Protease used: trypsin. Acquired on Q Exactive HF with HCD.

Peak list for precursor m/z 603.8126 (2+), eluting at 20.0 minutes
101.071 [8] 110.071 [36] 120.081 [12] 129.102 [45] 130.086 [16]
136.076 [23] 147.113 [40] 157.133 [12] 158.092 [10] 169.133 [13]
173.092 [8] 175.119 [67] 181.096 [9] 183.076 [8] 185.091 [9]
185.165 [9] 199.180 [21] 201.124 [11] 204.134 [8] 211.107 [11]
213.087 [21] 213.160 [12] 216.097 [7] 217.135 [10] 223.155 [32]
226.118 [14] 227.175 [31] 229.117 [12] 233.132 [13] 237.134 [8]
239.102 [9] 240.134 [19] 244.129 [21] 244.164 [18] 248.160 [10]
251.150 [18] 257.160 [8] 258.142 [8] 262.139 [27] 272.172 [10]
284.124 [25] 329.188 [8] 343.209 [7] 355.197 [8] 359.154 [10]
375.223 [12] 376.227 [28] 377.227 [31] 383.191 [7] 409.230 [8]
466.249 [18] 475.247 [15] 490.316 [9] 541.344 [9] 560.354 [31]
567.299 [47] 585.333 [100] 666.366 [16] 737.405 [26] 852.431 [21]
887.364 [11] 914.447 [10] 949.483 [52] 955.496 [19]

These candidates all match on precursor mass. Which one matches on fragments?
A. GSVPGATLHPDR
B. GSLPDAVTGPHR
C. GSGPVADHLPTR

GSLPDAVTGPHR, option B.

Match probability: 99%
Explained peaks: y(1) (175.119), y(3) (409.230), y(4) (466.249), y(5) (567.299), y(6) (666.366), y(7) (737.405), y(8) (852.431), y(9) (949.483), y(9)^2 (475.247), b(3) (258.142), b(4) (355.197), y(1)-NH3 (158.092), b(3)-H2O (240.134), int(PDA) (284.124), int(PDAV) (383.191), imm H (110.071)